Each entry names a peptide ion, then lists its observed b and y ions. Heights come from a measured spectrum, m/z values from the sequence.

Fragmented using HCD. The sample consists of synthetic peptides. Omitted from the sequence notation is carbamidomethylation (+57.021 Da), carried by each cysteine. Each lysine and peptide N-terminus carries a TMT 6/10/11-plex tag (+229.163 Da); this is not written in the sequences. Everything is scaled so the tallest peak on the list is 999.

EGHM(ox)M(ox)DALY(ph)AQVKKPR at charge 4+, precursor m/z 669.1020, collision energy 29
175.119  50 [y1]
272.172  310 [y2]
277.150  559 [b3(2+)]
315.218  90 [y3(2+)]
329.567  50 [y4(3+)]
350.668  999 [b4(2+)]
359.213  120 [b1]
362.590  30 [y5(3+)]
405.276  20 [y6(3+)]
416.234  120 [b2]
424.186  350 [b5(2+)]
428.955  50 [y7(3+)]
481.699  939 [b6(2+)]
493.847  130 [y4(2+)]
509.965  60 [y8(3+)]
517.218  809 [b7(2+)]
543.382  110 [y5(2+)]
547.660  140 [y9(3+)]
553.293  879 [b3]
571.339  829 [y10(3+)]
573.760  190 [b8(2+)]
607.411  100 [y6(2+)]
609.681  70 [y11(3+)]
642.929  380 [y7(2+)]
695.275  70 [b9(2+)]
700.329  40 [b4]
707.705  400 [y13(3+)]
753.391  20 [y14(3+)]
764.444  490 [y8(2+)]
801.412  80 [b14(3+)]
820.986  420 [y9(2+)]
833.763  40 [b15(3+)]
856.505  500 [y10(2+)]
914.018  250 [y11(2+)]
962.391  40 [b6]
987.536  110 [y12(2+)]

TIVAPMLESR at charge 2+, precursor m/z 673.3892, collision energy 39
175.119  350 [y1]
262.151  999 [y2]
331.218  579 [b1]
391.194  40 [y3]
444.302  519 [b2]
504.278  40 [y4]
543.370  539 [b3]
614.407  789 [b4]
635.318  20 [y5]
711.460  40 [b5]
732.371  260 [y6]
803.408  230 [y7]
842.501  260 [b6]
902.476  250 [y8]
955.585  70 [b7]
1015.560  200 [y9]
1084.627  90 [b8]
1171.659  50 [b9]

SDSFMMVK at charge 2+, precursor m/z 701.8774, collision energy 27
317.202  150 [b1]
376.276  709 [y1]
432.229  999 [b2]
475.344  210 [y2]
519.261  180 [b3]
606.385  250 [y3]
666.330  310 [b4]
737.425  240 [y4]
797.370  220 [b5]
884.494  90 [y5]
928.411  230 [b6]
971.526  460 [y6]
1027.479  330 [b7]
1086.552  80 [y7]

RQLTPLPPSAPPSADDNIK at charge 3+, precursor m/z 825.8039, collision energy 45
193.639  30 [b1(2+)]
257.669  80 [b2(2+)]
314.211  60 [b3(2+)]
364.734  240 [b4(2+)]
376.276  999 [y1]
386.271  290 [b1]
413.261  180 [b5(2+)]
469.803  310 [b6(2+)]
489.360  320 [y2]
514.330  90 [b2]
518.329  240 [b7(2+)]
544.793  80 [y8(2+)]
566.856  70 [b8(2+)]
593.319  190 [y9(2+)]
603.403  589 [y3]
627.414  80 [b3]
694.417  60 [b11(2+)]
718.430  340 [y4]
728.462  180 [b4]
825.514  130 [b5]
833.457  220 [y5]
904.494  190 [y6]
938.598  430 [b6]
991.526  270 [y7]
1088.578  320 [y8]
1185.631  190 [y9]
1219.736  120 [b9]
1290.773  30 [b10]

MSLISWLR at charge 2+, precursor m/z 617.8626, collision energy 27
175.119  999 [y1]
288.203  50 [y2]
361.211  400 [b1]
448.243  130 [b2]
474.282  110 [y3]
561.327  270 [b3]
674.398  430 [y5]
761.443  320 [b5]
787.482  90 [y6]
874.515  240 [y7]
947.522  270 [b6]
1060.606  290 [b7]